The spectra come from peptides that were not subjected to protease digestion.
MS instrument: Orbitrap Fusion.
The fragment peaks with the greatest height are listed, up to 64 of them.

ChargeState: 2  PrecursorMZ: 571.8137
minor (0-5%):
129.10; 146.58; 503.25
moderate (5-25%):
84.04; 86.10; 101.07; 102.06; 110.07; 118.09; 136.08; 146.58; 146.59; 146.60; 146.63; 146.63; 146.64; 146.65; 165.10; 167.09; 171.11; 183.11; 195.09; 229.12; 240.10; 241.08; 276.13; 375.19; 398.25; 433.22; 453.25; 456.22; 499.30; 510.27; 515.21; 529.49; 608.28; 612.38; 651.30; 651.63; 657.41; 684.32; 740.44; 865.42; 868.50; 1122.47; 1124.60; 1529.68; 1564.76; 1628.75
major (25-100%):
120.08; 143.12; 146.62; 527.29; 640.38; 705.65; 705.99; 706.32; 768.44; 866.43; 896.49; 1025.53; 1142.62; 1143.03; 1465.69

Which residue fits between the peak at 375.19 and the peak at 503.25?
The observed gap, 128.06, agrees with the residue mass of glutamine (Q), 128.06.

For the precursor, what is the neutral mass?
Applying (m/z − 1.00728) × 2 yields 1141.613 Da.

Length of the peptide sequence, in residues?
9 residues long.

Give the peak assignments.
imm(E-H2O) (84.04); imm(L/I) (86.10); imm(Q) (101.07); imm(E) (102.06); y(1) (118.09); y(2)-H2O (229.12); y(3) (375.19); b(3) (398.25); a(4) (499.30); y(4) (503.25); b(4)-NH3 (510.27); b(4) (527.29); a(5) (612.38); b(5) (640.38); a(6) (740.44); b(6) (768.44); a(7) (868.50); b(7) (896.49); b(8) (1025.53); precursor (1142.62)

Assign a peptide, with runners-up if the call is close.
{"RIQELQQEV": 0.99}